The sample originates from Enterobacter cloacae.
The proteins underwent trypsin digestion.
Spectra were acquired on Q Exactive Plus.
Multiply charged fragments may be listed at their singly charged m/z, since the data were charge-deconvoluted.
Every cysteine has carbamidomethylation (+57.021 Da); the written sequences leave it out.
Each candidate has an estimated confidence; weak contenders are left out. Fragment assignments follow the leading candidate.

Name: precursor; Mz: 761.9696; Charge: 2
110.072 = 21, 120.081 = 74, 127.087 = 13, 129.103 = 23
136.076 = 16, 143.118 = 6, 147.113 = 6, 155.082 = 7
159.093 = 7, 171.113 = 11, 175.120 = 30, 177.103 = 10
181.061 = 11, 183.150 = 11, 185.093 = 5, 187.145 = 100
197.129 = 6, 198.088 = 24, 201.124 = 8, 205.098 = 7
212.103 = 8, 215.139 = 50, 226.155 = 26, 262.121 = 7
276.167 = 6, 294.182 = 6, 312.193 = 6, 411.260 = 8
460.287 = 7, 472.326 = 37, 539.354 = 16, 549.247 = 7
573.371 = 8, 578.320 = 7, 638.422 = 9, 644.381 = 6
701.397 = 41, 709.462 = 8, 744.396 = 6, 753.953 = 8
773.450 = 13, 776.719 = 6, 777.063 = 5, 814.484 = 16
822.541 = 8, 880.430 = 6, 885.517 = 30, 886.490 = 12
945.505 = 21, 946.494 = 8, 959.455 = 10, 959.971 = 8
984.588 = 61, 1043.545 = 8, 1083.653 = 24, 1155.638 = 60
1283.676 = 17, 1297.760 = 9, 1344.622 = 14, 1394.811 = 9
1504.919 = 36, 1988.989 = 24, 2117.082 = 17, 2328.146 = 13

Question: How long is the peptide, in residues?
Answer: It has 15 residues.

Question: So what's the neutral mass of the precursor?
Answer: Mass (neutral) 1521.925 Da, computed as (m/z − 1.00728) × 2.

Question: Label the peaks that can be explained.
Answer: y1 175.12, y4 472.33, y6 644.38, y7 701.40, y8 814.48, y9 885.52, y10 984.59, y11 1083.65, b2 226.16, b5 539.35, b6 638.42, b7 709.46, b8 822.54, b10-NH3++ 460.29, internal PTL-H2O 294.18, internal PTL 312.19, internal PTLV 411.26

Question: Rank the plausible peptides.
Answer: KPTLVVALGGN[+0.9840]ALLR (very high)